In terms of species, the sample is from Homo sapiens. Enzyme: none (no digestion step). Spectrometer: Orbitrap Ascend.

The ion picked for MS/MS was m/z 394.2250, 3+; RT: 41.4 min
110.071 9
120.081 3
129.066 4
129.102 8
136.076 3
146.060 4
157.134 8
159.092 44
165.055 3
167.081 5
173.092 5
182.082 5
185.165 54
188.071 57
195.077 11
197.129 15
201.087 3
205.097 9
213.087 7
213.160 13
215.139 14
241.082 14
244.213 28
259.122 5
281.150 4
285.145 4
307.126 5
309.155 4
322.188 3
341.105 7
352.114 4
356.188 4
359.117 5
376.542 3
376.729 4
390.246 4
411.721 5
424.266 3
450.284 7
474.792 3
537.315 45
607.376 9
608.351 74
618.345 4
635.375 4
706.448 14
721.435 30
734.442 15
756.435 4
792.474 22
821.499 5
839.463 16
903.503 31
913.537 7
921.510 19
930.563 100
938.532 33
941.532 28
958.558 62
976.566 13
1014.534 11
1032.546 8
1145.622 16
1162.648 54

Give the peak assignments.
205.097 -> y1 +W | 356.188 -> y5²⁺ | 839.463 -> y6 +K | 938.532 -> y7 +V | 976.566 -> b8 | 411.721 -> y6-NH3²⁺ | 921.510 -> y7-NH3 | 821.499 -> b7-H2O | 958.558 -> b8-H2O | 215.139 -> a2 | 110.071 -> imm(H) | 159.092 -> imm(W)

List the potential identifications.
ELVKRVNHW, probability 95%
Probable second peptide in the scan: EEEALASKRF (3+), giving 322.188 -> y2 | 450.284 -> y3 | 537.315 -> y4 | 608.351 -> y5 | 721.435 -> y6 | 792.474 -> y7